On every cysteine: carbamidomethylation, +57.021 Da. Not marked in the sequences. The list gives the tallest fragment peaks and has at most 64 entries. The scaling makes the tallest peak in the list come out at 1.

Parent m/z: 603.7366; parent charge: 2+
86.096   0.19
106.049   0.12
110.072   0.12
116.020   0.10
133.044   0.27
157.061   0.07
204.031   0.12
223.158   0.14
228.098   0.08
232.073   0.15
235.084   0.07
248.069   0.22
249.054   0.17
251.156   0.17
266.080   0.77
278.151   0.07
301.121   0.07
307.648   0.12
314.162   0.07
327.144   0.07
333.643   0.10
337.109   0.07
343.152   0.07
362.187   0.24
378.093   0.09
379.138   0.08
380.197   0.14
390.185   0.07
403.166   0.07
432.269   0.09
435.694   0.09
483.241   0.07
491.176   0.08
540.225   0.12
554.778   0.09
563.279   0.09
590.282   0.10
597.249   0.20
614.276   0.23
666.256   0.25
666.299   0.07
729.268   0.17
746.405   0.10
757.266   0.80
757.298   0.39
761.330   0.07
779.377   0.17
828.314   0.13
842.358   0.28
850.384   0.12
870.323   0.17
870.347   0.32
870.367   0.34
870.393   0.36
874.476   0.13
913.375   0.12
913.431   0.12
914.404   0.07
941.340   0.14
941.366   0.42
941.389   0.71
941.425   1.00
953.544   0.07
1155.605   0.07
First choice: HLECGCLACS
Confidence: high
Molecular formula: C46H75N15O17S3; Calculated monoisotopic mass: 1205.4627 Da; Precursor mass error: -3.4 ppm; Protein match: Slit homolog 3 protein (SLIT3, O75094); Position in protein: 1514-1523; Protein's organism: Homo sapiens; Stretches of unproven order: H1-E3
Peak identities: 106.049 (y1), 266.080 (y2), 380.197 (b3), 540.225 (b4), 597.249 (b5), 757.266 (b6), 379.138 (b6(2+)), 870.367 (b7), 941.389 (b8), 248.069 (y2-H2O), 362.187 (b3-H2O), 223.158 (a2), 842.358 (a7), 403.166 (int(LEC)), 491.176 (int(CGCL)), 86.096 (immonium L/I), 110.072 (immonium H), 133.044 (immonium C(cam))

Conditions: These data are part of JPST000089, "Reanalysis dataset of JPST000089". The sample originates from Homo sapiens. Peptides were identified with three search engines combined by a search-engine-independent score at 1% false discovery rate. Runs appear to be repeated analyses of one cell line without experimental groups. Fibroblast protein digest analysed without prefractionation on a 2 m monolithic silica C18 capillary column, TripleTOF 5600; searched with ProteinPilot, X!Tandem and Comet against UniProt/Swiss-Prot human, 1% FDR by target-decoy. Sample details: strain: TIG-120; material: dermal fibroblast cells. The digestion used trypsin. Measurements were performed with TripleTOF 5600 as the instrument.